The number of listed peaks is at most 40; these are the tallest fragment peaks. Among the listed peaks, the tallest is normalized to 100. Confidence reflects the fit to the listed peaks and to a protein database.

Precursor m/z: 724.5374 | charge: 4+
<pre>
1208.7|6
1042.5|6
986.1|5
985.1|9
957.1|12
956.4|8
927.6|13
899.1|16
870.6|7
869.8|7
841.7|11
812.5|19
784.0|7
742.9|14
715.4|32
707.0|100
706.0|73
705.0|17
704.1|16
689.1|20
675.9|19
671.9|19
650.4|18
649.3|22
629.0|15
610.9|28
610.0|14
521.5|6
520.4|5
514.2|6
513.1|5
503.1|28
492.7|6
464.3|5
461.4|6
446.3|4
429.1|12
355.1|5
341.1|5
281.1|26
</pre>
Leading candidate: M[+15.9949]KDEEYD[+57.0215]DDDDNSNVDYYNVAHR [very low, 10%]; alternatively M[+15.9949]KDEEYDDDD[+57.0215]DNSNVDYYNVAHR [very low, 5%]; alternatively M[+15.9949]KDEEYDD[+57.0215]DDDNSNVDYYNVAHR [very low, 5%]
The peaks do not settle the modification site.
Neutral mass: 2894.120 Da
Fragment annotation (top candidate): 503.1 -> b4-NH3, 649.3 -> b5, 812.5 -> b6, 899.1 -> y15²⁺, 841.7 -> y14²⁺, 784.0 -> y13²⁺, 492.7 -> b7²⁺, 1042.5 -> y17²⁺, 464.3 -> y4-H2O, 520.4 -> b4

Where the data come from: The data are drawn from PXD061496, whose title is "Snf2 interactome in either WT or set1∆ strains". Organism(s): Saccharomyces cerevisiae. The study asks whether the histone H3K4 methyltransferase complex SET1C/COMPASS interacts with and methylates the SWI/SNF remodeler subunit Snf2 in vivo. GFP-tagged Snf2 was affinity-purified with GFP nanobodies from wild-type and set1 deletion yeast strains (three biological replicates each, plus untagged controls), and co-purifying proteins and modifications were identified by LC-MS/MS. Experimental condition: material: Snf2-GFP affinity purification; extract: GFP nanobody pull-down, in-gel trypsin digest. Digested with trypsin. Data acquired on Orbitrap Fusion. Fragments were measured at unit resolution, so match them within 0.5 m/z.